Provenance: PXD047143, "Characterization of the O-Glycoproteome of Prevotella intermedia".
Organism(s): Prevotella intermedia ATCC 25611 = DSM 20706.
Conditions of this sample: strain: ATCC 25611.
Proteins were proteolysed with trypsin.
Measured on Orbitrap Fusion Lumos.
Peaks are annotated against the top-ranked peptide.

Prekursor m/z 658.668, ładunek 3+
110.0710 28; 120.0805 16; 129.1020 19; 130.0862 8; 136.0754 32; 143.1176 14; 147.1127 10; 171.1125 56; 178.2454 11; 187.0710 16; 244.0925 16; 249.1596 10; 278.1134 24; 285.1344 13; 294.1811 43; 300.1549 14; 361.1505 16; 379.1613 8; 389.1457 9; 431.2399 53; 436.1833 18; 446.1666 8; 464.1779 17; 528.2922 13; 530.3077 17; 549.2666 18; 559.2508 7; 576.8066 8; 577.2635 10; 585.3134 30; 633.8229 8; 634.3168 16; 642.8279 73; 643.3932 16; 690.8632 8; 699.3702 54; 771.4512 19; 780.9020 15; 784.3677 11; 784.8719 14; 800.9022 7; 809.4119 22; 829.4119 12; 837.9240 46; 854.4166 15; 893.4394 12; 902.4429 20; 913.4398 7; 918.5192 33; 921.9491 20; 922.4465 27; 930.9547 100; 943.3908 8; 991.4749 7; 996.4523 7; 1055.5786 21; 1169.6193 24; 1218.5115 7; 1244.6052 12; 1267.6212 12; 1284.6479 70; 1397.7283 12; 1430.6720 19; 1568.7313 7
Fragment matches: 147.1127: y(1) +K; 294.1811: y(2) +F; 431.2399: y(3) +H; 530.3077: y(4) +V; 643.3932: y(5) +L; 771.4512: y(6) +Q; 918.5192: y(7) +F; 1055.5786: y(8) +H; 528.2922: y(8)++; 1169.6193: y(9) +N; 585.3134: y(9)++; 1284.6479: y(10) +N(deam); 642.8279: y(10)++; 1397.7283: y(11) +I; 699.3702: y(11)++; 780.9020: y(12)++ +Y; 809.4119: y(13)++ +G; 837.9240: y(14)++ +G; 902.4429: y(15)++ +E; 930.9547: y(16)++ +G; 171.1125: b(2) +IG; 300.1549: b(3) +E; 577.2635: b(6) +GGY; 129.1020: y(1)-H2O; 130.0862: y(1)-NH3; 576.8066: y(9)-NH3++; 1267.6212: y(10)-NH3; 634.3168: y(10)-NH3++; 690.8632: y(11)-NH3++; 800.9022: y(13)-NH3++; 829.4119: y(14)-NH3++; 893.4394: y(15)-H2O++; 921.9491: y(16)-H2O++; 922.4465: y(16)-NH3++; 559.2508: b(6)-H2O; 143.1176: a(2); 549.2666: a(6); 187.0710: internal GE; 244.0925: internal GEG; 278.1134: internal GGY; 285.1344: internal HF; 110.0710: imm(H); 120.0805: imm(F); 136.0754: imm(Y)
Candidate: IGEGGYIN(deam)NHFQLVHFK (prob. 98%)
Elemental formula: C92H132N24O25
Monoisotopic mass: 1972.9795 Da
Intensity explained: 84%
Cleavages seen: 16 of 16
Order taken from the database: none